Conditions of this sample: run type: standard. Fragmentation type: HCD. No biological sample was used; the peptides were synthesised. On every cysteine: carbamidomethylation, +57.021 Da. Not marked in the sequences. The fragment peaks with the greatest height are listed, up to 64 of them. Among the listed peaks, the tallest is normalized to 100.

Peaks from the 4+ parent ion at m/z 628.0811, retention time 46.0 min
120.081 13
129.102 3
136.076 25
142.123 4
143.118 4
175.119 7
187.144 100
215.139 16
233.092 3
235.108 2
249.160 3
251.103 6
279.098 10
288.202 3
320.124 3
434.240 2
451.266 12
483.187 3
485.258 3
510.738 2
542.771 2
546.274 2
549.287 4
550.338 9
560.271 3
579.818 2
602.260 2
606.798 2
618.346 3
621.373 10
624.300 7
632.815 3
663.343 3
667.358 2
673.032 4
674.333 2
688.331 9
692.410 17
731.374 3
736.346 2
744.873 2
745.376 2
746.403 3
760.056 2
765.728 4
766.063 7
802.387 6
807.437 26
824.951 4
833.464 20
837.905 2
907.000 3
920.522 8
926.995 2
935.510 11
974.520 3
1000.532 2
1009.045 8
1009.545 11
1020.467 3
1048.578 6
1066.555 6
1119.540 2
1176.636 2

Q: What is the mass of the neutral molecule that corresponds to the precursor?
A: Neutral mass = 4 × (m/z − 1.00728) = 2508.295 Da.

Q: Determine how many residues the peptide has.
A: 21 residues long.

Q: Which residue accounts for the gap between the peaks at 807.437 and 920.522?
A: The interval measures 113.085 and matches leucine or isoleucine (L/I), residue mass 113.084.

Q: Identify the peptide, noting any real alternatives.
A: {"TIYDFGFPRHVQQIDAAVYLR": "99%"}

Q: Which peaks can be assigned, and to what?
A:
175.119 y1
288.202 y2
451.266 y3
550.338 y4
621.373 y5
692.410 y6
807.437 y7
920.522 y8
1048.578 y9
1176.636 y10
833.464 y14++
907.000 y15++
935.510 y16++
1009.045 y17++
673.032 y17+++
1066.555 y18++
765.728 y19+++
215.139 b2
731.374 b12++
434.240 y3-NH3
579.818 y10-H2O++
824.951 y14-NH3++
926.995 y16-NH3++
1000.532 y17-NH3++
187.144 a2
251.103 internal-YD-CO
279.098 internal-YD
320.124 internal-DFG
483.187 internal-YDFG
618.346 internal-PRHVQ
746.403 internal-PRHVQQ
120.081 immonium F
136.076 immonium Y
766.063 y19+++ 13C
1009.545 y17++ 13C